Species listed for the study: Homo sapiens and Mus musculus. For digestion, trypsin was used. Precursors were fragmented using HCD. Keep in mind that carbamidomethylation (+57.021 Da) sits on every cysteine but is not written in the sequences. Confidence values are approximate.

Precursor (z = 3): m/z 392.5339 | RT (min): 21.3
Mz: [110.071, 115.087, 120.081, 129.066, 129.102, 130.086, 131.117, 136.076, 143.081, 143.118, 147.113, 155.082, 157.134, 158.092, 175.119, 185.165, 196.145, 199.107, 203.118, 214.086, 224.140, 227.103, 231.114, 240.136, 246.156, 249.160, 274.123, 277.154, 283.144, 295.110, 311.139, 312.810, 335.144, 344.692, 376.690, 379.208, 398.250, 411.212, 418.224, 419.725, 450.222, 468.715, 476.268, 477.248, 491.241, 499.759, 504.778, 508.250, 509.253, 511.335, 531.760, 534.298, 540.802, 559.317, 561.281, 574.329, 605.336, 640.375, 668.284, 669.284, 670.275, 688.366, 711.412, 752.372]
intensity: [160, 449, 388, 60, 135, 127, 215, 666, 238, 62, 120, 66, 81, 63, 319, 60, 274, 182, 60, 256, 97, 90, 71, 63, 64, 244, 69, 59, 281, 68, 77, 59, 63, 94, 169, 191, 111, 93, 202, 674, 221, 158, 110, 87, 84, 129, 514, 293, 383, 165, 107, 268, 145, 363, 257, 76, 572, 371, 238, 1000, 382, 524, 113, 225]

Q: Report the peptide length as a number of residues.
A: The peptide has 10 residues.

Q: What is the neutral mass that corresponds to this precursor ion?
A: The expression (m/z − 1.00728) × 3 evaluates to 1174.580 Da.

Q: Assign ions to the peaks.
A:
147.113 y1
534.298 y5
605.336 y6
752.372 y7
376.690 y7^2
450.222 y8^2
531.760 y9^2
277.154 b2
129.102 y1-18
130.086 y1-17
344.692 y7-64^2
418.224 y8-64^2
499.759 y9-64^2
249.160 a2
120.081 immonium F
136.076 immonium Y

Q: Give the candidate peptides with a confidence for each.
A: IYFM(+15.99)AGSSRK
How sure: secure, 99%
Competing matches: none in contention

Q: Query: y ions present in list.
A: y1, y5, y6, y7, y8 and y9.

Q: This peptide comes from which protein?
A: Endoplasmin (HSP90B1, P14625, Homo sapiens), residues 538 to 547 (not unique: other genes encoding it, 1).

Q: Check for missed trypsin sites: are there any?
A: Missed cleavages: 1; C-terminal to R9.

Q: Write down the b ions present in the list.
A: b2.